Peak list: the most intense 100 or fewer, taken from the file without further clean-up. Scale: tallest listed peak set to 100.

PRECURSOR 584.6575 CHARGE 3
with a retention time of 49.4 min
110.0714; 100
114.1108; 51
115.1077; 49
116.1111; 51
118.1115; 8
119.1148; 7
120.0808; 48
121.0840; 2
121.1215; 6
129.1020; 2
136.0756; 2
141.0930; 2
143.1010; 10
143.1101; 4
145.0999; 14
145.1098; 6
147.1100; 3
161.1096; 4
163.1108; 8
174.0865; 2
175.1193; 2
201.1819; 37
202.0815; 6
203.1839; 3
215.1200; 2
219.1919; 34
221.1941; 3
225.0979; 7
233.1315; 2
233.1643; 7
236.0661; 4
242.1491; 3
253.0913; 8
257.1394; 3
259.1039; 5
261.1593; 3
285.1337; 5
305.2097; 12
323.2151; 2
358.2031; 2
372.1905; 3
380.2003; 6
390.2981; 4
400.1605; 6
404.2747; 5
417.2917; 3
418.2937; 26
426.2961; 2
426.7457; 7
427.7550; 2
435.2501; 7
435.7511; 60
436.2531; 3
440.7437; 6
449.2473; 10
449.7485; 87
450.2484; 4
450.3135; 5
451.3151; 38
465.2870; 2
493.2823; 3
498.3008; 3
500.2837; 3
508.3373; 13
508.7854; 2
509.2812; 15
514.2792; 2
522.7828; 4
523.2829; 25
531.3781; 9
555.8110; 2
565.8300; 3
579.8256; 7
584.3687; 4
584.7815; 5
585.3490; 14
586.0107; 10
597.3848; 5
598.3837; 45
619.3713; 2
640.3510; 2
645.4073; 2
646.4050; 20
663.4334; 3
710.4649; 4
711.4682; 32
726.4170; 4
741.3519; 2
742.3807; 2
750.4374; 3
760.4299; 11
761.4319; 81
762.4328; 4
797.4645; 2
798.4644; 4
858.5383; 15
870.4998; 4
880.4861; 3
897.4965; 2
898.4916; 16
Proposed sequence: NSGLLQEFINQGK(itraq8) 70%
Annotation: reporter at 114.1108, reporter at 116.1111, reporter at 115.1077, y1 at 451.3151, y2 at 508.3373, cleaved tag at 305.2097, reporter at 118.1115, reporter at 119.1148, b2 at 202.0815, reporter at 121.1215, b3 at 259.1039, y4 at 750.4374, b4 at 372.1905, y3-NH3 at 619.3713, b7 at 742.3807, a2 at 174.0865

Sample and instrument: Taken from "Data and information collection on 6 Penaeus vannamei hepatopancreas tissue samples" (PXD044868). Origin (species): Penaeus vannamei. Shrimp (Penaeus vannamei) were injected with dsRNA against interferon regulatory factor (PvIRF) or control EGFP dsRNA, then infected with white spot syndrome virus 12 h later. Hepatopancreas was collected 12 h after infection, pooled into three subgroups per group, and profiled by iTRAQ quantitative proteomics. The sample: material: hepatopancreas; treatment: white spot syndrome virus infection; time: 12 h post infection. The peptides come from proteins digested with trypsin. Spectra were acquired on Q Exactive HF.